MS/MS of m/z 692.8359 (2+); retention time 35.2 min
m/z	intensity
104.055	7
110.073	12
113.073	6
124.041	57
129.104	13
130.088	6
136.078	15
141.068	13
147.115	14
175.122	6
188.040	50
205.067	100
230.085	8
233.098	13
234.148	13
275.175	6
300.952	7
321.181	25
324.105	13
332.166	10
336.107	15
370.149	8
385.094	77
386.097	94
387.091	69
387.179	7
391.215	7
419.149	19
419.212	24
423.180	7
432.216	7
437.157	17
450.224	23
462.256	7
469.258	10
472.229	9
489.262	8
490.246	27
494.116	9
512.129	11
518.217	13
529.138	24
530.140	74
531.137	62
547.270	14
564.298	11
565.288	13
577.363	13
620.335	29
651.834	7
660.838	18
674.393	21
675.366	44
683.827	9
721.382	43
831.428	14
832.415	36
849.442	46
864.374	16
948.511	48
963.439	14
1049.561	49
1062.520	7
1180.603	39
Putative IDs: {"GM(ox)MTVQTGIESSK": "99%"}
Mods: oxidation on M2
Chemical formula: C55H97N15O22S2
Theoretical neutral mass: 1383.6374 Da
Share of listed intensity explained: 42%
Bond coverage: 10 of 12
Observed mass: 1383.657 Da
Stretches of unproven order: G1-M2, G8-I9
Annotation: 104.055 M immonium | 129.104 y1-18 | 130.088 y1-17 | 141.068 b2-64 | 147.115 y1 | 205.067 b2 | 234.148 y2 | 321.181 y3 | 332.166 internal MTV | 336.107 b3 | 419.149 b4-18 | 432.216 y4-18 | 437.157 b4 | 450.224 y4 | 472.229 b5-64 | 518.217 b5-18 | 620.335 y6 | 660.838 prec-64^2 | 683.827 prec-18^2 | 721.382 y7 | 831.428 y8-18 | 832.415 y8-17 | 849.442 y8 | 948.511 y9 | 1049.561 y10 | 1180.603 y11

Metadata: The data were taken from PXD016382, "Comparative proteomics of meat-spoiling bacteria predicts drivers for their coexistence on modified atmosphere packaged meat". Experimental condition: material: bacterial cells; medium: meat simulation medium; time: exponential growth phase. The protease here was trypsin. Mass spectrometer Q Exactive HF-X, fragmentation HCD.